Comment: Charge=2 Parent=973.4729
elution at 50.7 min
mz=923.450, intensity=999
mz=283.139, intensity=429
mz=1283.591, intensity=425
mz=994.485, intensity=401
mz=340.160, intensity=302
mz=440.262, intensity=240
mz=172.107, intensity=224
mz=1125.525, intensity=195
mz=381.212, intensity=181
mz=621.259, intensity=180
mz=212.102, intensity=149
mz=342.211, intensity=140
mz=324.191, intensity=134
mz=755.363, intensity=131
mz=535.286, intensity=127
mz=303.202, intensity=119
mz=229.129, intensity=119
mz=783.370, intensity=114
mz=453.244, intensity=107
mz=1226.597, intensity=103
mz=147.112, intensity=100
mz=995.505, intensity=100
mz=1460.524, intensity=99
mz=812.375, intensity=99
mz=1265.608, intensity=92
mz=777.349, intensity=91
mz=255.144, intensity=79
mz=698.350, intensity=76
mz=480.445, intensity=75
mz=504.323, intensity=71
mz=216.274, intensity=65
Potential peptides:
1. [-17.0265]-QVLGPGQGTMAPAGEEHGVK (confidence 99%)
Mods: cyclisation to pyroglutamate on the N-terminus; Chemical formula: C83H132N24O28S; Mass error: -2.6 ppm; Cleavages seen: 13 of 19; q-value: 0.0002; Protein match: Cupin type-2 domain-containing protein (NITMOv2_3236, A0A0K2GFA1); Protein positions: 69-88; Measured neutral mass: 1944.931 Da; Residues whose order the peaks leave open: Q1-L3, P5-G6, P12-A13, G18-V19
Fragment matches:
mz=923.450, intensity=999, id=y9
mz=283.139, intensity=429, id=int(PGQ)
mz=1283.591, intensity=425, id=y13
mz=994.485, intensity=401, id=y10
mz=340.160, intensity=302, id=int(GPGQ)
mz=440.262, intensity=240, id=y4
mz=172.107, intensity=224, id=?
mz=1125.525, intensity=195, id=y11
mz=381.212, intensity=181, id=b4
mz=621.259, intensity=180, id=int(PAGEEH)
mz=212.102, intensity=149, id=int(GPG)
mz=342.211, intensity=140, id=?
mz=324.191, intensity=134, id=b3
mz=755.363, intensity=131, id=y7
mz=535.286, intensity=127, id=b6
mz=303.202, intensity=119, id=y3
mz=229.129, intensity=119, id=?
mz=783.370, intensity=114, id=y16++
mz=453.244, intensity=107, id=?
mz=1226.597, intensity=103, id=y12
mz=147.112, intensity=100, id=y1
mz=995.505, intensity=100, id=?
mz=1460.524, intensity=99, id=?
mz=812.375, intensity=99, id=?
mz=1265.608, intensity=92, id=y13-H2O
mz=777.349, intensity=91, id=?
mz=255.144, intensity=79, id=?
mz=698.350, intensity=76, id=y6
mz=480.445, intensity=75, id=?
mz=504.323, intensity=71, id=?
mz=216.274, intensity=65, id=?

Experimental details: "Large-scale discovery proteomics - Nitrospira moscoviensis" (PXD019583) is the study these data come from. The sample material stems from Nitrospira moscoviensis. Recorded for this sample: run type: fraction series; strain: M-1; genome: NZ_CP011801.1; material: cells; medium: NOB mineral salts medium with nitrite; setting: membrane bioreactor, steady state; extract: soluble protein fraction, high pH reversed-phase fractionated; fraction: high pH fraction 3. The proteins underwent trypsin digestion. Analysis was carried out on Q Exactive.